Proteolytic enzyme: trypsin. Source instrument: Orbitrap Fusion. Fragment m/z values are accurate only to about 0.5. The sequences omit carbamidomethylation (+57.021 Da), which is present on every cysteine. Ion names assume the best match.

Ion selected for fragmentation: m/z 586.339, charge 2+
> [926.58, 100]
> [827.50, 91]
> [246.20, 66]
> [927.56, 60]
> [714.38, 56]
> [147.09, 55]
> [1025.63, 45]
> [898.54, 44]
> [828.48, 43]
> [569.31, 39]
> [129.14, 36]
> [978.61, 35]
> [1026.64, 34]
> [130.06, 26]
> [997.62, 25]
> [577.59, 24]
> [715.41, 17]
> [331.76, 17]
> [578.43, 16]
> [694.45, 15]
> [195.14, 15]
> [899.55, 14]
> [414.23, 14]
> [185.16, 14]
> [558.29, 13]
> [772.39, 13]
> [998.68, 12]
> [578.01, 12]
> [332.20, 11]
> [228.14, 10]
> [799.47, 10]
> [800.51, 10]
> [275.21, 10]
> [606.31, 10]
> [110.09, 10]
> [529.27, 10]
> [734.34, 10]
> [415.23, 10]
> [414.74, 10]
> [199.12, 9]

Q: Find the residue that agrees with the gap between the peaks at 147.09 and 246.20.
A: The gap amounts to 99.11; the matching residue is valine (V) at residue mass 99.07.

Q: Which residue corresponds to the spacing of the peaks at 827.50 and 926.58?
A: Gap: 99.08 | Match: valine (V) | Residue mass: 99.07

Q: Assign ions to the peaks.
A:
147.09 y1 +K
246.20 y2 +V
415.23 b3 +REE
714.38 b6 +IGE
827.50 b7 +L
414.23 b7²⁺
926.58 b8 +V
1025.63 b9 +V
228.14 y2-H2O
129.14 a1
799.47 a7
997.62 y9-H2O or a9
577.59 precursor-H2O²⁺
715.41 b6 13C
828.48 b7 13C
927.56 b8 13C
1026.64 b9 13C

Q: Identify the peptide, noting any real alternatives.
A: REEIGELVVK
Estimated probability: 99%
Close rivals: none

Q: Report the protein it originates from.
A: Carbamoyl-phosphate synthase L chain ATP-binding (Nmar_0273, A9A341), residues 252 to 261.